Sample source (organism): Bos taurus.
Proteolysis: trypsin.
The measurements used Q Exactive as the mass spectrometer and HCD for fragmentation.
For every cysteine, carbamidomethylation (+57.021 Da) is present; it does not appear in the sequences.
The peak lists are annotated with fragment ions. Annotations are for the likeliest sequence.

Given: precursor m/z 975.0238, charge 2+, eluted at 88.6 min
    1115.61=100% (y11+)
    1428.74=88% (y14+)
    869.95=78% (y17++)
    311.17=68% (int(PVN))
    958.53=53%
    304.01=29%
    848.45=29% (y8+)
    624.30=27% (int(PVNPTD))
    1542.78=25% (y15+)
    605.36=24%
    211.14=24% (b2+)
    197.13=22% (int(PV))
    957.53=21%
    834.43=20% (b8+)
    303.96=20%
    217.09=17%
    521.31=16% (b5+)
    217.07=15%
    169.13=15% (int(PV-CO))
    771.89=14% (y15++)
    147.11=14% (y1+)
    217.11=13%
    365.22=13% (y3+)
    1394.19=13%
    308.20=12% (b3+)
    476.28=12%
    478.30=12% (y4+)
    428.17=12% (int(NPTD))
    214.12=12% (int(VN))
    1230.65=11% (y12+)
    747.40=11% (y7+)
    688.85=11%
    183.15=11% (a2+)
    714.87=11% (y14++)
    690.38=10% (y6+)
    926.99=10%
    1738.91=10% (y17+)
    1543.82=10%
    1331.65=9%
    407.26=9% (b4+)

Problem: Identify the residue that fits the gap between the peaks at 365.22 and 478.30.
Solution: They sit 113.08 apart, and that matches leucine or isoleucine (L/I) (residue mass 113.08).

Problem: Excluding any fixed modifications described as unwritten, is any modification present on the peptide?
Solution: No, none.

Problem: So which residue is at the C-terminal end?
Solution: Lysine, symbol K.

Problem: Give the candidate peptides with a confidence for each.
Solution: {"PLPVNPTDPAVTGPDIFAK": "near certain"}